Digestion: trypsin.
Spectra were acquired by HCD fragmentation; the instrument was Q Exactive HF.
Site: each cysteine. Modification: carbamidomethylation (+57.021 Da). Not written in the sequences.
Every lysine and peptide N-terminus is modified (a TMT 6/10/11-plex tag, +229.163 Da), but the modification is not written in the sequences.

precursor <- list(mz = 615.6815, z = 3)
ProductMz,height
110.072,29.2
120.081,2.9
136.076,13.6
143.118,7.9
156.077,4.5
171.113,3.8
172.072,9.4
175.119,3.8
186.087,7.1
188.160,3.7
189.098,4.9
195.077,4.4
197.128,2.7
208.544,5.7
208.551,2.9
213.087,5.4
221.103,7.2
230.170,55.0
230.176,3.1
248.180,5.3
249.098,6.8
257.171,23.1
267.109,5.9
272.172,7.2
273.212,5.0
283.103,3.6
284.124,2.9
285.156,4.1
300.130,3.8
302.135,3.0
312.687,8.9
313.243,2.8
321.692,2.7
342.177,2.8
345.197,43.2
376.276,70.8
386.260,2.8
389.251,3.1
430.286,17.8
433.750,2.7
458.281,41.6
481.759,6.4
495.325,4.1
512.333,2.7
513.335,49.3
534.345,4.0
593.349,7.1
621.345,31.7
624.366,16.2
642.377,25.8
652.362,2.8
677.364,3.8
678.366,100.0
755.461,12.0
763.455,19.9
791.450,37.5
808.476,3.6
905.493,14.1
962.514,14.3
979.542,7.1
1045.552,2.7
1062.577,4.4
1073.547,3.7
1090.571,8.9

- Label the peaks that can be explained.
  y1 +K = 376.276; y2 +H = 513.335; y2(2+) = 257.171; y3 +E = 642.377; y3(2+) = 321.692; y4 +I = 755.461; b1 +D = 345.197; b2 +I = 458.281; b3 +Y = 621.345; b4 +G = 678.366; b5 +L = 791.450; b6 +N = 905.493; b7 +G = 962.514; b8 +Q = 1090.571; y2-18 = 495.325; y3-18 = 624.366; y3-18(2+) = 312.687; y5-17(2+) = 433.750; b8-17 = 1073.547; a2 = 430.286; a3 = 593.349; a5 = 763.455; a8 = 1062.577; int(GL-28) = 143.118; int(GL) = 171.113; int(NG) = 172.072; int(GQ) = 186.087; int(EH-18) = 249.098; int(EH) = 267.109; int(GLN) = 285.156; int(NGQ) = 300.130; int(GLNG) = 342.177; immonium H = 110.072; immonium Y = 136.076; cleaved tag = 230.170

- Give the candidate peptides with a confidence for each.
  DIYGLNGQIEHK, 0.99

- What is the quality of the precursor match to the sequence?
  Computed m/z 615.6805, giving +1.6 ppm error.

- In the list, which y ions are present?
  y1, y2, y3 and y4.

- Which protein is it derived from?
  Lipid droplet-associated hydrolase (LDAH, Q9H6V9), residues 108 to 119.